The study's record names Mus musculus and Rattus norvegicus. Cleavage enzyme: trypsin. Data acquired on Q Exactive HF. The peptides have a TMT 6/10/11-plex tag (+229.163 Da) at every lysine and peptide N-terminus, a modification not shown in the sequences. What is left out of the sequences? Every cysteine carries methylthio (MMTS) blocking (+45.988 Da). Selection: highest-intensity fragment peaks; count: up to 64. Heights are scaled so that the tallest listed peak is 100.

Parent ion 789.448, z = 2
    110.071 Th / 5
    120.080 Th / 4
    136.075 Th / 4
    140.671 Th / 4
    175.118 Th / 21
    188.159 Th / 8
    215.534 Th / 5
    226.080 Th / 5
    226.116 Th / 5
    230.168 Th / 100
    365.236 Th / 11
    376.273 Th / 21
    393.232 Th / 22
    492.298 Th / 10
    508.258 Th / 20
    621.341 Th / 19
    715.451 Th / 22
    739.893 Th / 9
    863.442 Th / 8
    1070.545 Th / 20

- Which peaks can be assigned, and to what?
  376.273: y1 | 715.451: y4 | 393.232: b1 | 492.298: b2 | 621.341: b3 | 863.442: b5 | 365.236: a1 | 136.075: imm. Y | 230.168: whole tag

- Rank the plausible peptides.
  YVENQPLEK
Reliability: secure, 99%

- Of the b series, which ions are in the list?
  b1, b2, b3 and b5.

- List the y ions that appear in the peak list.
  y1 and y4.

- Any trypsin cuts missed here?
  None present.